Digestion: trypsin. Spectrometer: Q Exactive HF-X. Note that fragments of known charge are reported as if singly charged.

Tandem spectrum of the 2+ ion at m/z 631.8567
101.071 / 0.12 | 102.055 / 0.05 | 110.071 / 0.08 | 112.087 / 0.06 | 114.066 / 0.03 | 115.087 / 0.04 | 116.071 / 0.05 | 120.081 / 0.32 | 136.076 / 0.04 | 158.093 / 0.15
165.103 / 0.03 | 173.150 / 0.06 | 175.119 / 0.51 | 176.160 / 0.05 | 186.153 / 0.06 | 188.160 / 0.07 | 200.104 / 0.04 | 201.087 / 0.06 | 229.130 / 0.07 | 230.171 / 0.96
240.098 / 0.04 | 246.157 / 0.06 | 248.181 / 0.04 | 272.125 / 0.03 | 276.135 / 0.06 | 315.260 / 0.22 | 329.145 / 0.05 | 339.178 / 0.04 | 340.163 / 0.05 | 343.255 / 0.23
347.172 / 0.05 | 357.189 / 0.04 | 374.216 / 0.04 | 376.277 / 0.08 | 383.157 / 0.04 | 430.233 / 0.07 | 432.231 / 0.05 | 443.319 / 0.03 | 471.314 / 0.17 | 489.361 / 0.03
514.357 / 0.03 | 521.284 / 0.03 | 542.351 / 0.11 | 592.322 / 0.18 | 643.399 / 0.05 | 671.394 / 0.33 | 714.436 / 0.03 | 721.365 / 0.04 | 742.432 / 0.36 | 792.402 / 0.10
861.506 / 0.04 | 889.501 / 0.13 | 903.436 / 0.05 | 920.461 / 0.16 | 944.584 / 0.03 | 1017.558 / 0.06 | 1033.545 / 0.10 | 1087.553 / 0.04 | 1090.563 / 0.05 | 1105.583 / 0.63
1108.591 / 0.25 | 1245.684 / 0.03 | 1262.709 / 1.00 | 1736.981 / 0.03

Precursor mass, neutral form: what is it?
1261.699 Da. Working: subtract the proton mass 1.00728 from the m/z, then multiply by 2.

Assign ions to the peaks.
175.12 -> y1 +R; 246.16 -> y2 +A; 374.22 -> y3 +Q; 521.28 -> y4 +F; 592.32 -> y5 +A; 721.37 -> y6 +E; 792.40 -> y7 +A; 920.46 -> y8 +Q; 343.26 -> b1 +[TMT6plex]-L; 471.31 -> b2 +Q; 542.35 -> b3 +A; 671.39 -> b4 +E; 742.43 -> b5 +A; 889.50 -> b6 +F; 1017.56 -> b7 +Q; 158.09 -> y1-NH3; 229.13 -> y2-NH3; 357.19 -> y3-NH3; 903.44 -> y8-NH3; 315.26 -> a1; 443.32 -> a2; 514.36 -> a3; 643.40 -> a4; 714.44 -> a5; 861.51 -> a6; 1262.71 -> precursor; 200.10 -> internal QA; 201.09 -> internal AE; 272.13 -> internal AEA; 276.14 -> internal FQ; 329.15 -> internal QAE; 347.17 -> internal AFQ; 101.07 -> immonium Q; 102.06 -> immonium E; 112.09 -> immonium R-NH3; 120.08 -> immonium F; 230.17 -> tag ion

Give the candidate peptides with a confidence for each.
[TMT6plex]-LQAEAFQAR
Match probability: 0.99

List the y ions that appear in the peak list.
y1, y2, y3, y4, y5, y6, y7 and y8.

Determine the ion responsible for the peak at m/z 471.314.
The ion b2 gives the peak at m/z 471.314; it corresponds to the first 2 residues (LQ), charge 1+.

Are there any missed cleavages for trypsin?
The peptide contains none.

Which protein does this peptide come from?
Apolipoprotein E (APOE, P02649), residues 270 to 278.